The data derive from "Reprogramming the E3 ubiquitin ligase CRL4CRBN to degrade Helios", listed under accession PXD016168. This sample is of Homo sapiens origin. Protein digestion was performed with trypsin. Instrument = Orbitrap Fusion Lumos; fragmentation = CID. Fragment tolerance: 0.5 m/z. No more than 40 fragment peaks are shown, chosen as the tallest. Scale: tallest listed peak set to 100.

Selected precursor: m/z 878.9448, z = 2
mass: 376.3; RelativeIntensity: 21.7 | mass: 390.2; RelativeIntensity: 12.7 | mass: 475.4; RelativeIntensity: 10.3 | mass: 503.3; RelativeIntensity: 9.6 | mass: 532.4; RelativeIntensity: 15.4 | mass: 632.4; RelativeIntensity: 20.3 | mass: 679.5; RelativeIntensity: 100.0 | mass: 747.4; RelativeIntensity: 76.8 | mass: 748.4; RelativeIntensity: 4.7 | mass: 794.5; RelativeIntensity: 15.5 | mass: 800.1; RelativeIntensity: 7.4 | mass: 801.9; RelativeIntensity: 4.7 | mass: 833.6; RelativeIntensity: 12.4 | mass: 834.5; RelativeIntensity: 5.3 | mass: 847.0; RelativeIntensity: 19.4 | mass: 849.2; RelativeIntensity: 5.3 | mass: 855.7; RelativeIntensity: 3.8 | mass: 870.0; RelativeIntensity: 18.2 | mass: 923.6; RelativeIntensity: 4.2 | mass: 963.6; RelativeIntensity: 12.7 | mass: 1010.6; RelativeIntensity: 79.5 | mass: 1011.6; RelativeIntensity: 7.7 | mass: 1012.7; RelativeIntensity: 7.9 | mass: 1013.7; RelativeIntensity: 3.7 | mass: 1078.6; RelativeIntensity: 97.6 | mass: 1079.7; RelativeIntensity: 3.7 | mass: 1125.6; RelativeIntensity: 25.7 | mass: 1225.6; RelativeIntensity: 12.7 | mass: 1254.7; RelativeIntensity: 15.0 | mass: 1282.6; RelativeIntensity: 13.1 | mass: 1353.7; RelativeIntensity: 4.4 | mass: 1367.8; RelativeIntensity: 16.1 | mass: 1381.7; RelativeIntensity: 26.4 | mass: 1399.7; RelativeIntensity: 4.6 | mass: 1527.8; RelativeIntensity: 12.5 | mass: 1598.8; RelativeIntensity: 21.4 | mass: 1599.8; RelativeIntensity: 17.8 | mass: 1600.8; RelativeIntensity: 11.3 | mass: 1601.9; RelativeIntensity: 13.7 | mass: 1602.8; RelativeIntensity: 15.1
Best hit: [TMT6plex]-C[Carbamidomethyl]LEDSEDFGVK[TMT6plex]
Assignment confidence: 0.99
Next best: none found
PTMs: a TMT 6/10/11-plex tag on the N-terminus, carbamidomethylation on C1 and a TMT 6/10/11-plex tag on K11
Precursor mass error: -0.3 ppm
Explained intensity: 80%
Bond coverage: 10 of 10
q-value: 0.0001
Taxon: Homo sapiens
Precursor neutral mass: 1755.875 Da
Order taken from the database: none
Ions assigned: 376.3 is y1, 532.4 is y3, 679.5 is y4, 794.5 is y5, 923.6 is y6, 1010.6 is y7, 1125.6 is y8, 1254.7 is y9, 1367.8 is y10, 390.2 is b1, 503.3 is b2, 632.4 is b3, 747.4 is b4, 834.5 is b5, 963.6 is b6, 1078.6 is b7, 1225.6 is b8, 1282.6 is b9, 1381.7 is b10, 1353.7 is a10, 475.4 is a2 or y2, 870.0 is precursor-H2O(2+), 748.4 is b4+i, 1011.6 is y7+i, 1079.7 is b7+i